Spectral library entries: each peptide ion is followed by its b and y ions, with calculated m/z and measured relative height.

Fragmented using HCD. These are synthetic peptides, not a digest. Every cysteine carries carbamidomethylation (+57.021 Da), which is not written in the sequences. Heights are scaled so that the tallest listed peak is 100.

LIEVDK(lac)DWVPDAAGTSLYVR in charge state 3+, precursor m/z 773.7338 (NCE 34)
175.119	10	y1+
227.175	7	b2+
437.251	2	y3+
550.335	1	y4+
575.299	11	y11++
637.367	2	y5+
738.414	2	y6+
795.436	15	y7+
866.473	9	y8+
937.510	20	y9+
1052.537	11	y10+
1149.590	100	y11+
1248.658	3	y12+

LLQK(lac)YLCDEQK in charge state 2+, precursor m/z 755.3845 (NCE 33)
147.113	67	y1+
227.175	100	b2+
275.171	64	y2+
355.234	60	b3+
404.214	22	y3+
519.241	77	y4+
555.350	25	b4+
718.413	17	b5+

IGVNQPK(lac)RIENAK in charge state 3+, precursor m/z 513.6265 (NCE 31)
147.113	16	y1+
171.113	15	b2+
218.150	7	y2+
231.121	1	y4++
270.181	5	b3+
332.193	10	y3+
365.714	1	y6++
384.224	1	b4+
461.235	3	y4+
465.772	1	y7++
483.280	2	b8++
514.298	80	y8++
574.320	1	y5+
578.328	6	y9++
604.343	1	b10++
635.349	24	y10++
661.365	2	b11++
684.883	17	y11++
713.394	100	y12++
730.421	2	y6+
930.537	1	y7+
965.553	1	b8+
1027.589	16	y8+
1155.648	2	y9+
1269.691	1	y10+